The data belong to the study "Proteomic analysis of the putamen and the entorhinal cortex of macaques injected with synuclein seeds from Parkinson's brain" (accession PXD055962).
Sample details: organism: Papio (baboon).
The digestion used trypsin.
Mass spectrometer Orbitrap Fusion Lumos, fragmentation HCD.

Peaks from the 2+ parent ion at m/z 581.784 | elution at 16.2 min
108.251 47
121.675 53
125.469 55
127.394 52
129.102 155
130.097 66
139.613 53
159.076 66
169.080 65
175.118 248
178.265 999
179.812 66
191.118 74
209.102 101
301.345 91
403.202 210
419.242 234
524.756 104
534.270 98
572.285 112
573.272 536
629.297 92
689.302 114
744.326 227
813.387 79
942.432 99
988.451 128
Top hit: NKDRDDMIR
Estimated confidence: secure
Modifications: none | Chemical formula: C45H79N17O17S | Matched intensity: 42% | Cleavages seen: 4 of 8 | Source protein: Calcium-transporting ATPase (ATP2B4, A0A096MW85) | Position in protein: 616-624
Assigned peaks: 175.118 -> y1; 403.202 -> y6^2+; 419.242 -> y3; 534.270 -> y4; 573.272 -> precursor-17^2+; 629.297 -> b5; 744.326 -> b6; 988.451 -> b8